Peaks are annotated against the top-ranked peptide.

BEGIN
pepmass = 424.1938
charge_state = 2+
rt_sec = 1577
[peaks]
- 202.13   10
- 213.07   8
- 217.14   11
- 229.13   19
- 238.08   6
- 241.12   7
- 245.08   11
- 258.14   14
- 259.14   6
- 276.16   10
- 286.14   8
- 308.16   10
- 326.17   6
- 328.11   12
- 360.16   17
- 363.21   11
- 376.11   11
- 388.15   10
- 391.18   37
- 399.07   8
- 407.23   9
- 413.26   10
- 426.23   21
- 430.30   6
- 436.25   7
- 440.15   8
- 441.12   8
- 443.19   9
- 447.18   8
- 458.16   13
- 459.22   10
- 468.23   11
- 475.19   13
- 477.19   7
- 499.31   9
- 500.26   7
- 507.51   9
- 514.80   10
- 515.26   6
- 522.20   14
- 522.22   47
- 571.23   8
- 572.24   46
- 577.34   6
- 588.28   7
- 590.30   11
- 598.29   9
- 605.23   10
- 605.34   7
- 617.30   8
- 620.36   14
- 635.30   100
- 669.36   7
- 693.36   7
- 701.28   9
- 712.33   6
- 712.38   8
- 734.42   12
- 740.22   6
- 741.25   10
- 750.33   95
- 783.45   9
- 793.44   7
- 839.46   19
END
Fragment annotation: 276.16 = y2; 391.18 = y3; 522.22 = y4; 635.30 = y5; 750.33 = y6; 326.17 = b3; 572.24 = b5; 701.28 = b6; 258.14 = y2-H2O; 617.30 = y5-H2O; 308.16 = b3-H2O; 245.08 = int(DE); 360.16 = int(DLM); 376.11 = int(MDE)
Top candidate: PDLMDEK
Estimated confidence: fairly confident, 90%
Formula: C35H58N8O14S; Calculated monoisotopic mass: 846.3793 Da; Bonds covered: 6 of 6; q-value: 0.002; Neutral mass: 846.373 Da; Peptide ends: one end was not made by the enzyme; Residues whose order the peaks leave open: none

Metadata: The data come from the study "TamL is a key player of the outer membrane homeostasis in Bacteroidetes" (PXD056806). This one is from Flavobacterium johnsoniae. Digestion protease: trypsin. Note that the instrument was timsTOF Pro.